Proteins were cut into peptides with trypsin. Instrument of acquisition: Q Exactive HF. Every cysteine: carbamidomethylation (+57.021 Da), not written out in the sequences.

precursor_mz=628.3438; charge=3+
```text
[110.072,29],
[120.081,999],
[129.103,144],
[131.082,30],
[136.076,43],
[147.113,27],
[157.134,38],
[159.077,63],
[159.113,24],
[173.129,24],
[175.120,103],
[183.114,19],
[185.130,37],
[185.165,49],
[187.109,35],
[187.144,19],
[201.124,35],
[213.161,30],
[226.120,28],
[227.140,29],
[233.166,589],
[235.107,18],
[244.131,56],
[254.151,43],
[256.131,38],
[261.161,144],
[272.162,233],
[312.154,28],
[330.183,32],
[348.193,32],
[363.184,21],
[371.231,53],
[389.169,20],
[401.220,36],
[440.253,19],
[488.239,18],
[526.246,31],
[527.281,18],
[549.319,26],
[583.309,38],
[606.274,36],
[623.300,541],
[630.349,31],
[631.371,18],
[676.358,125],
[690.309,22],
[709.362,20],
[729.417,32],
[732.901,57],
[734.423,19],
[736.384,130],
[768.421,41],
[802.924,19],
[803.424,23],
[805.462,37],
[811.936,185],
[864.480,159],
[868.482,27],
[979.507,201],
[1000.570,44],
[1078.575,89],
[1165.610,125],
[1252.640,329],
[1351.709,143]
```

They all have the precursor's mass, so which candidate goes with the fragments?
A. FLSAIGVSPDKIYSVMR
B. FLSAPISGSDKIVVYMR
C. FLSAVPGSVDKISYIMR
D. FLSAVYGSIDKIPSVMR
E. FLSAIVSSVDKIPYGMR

E, sequence FLSAIVSSVDKIPYGMR.

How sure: 0.99
Explained peaks:
120.081,imm. F
131.082,int. SA-CO
136.076,imm. Y
157.134,int. AI-CO
159.077,int. SA
159.113,int. VS-CO
173.129,int. LS-CO
175.120,y1
183.114,int. LS-H2O
185.130,int. AI
185.165,int. IV-CO
187.109,int. VS
201.124,int. LS
213.161,int. IV
233.166,a2
244.131,int. DK
254.151,int. LSA-H2O
261.161,b2
272.162,int. LSA
312.154,y5(2+)
330.183,b3-H2O
348.193,b3
363.184,y3
371.231,int. SAIV
389.169,int. SSVD
401.220,b4-H2O
526.246,y4
583.309,y10(2+)
606.274,y5-NH3
623.300,y5
676.358,y12(2+)
732.901,y13(2+)
736.384,y6
768.421,y14(2+)
802.924,y15-H2O(2+)
803.424,y15-NH3(2+)
811.936,y15(2+)
864.480,y7
868.482,y16(2+)
979.507,y8
1078.575,y9
1165.610,y10
1252.640,y11
1351.709,y12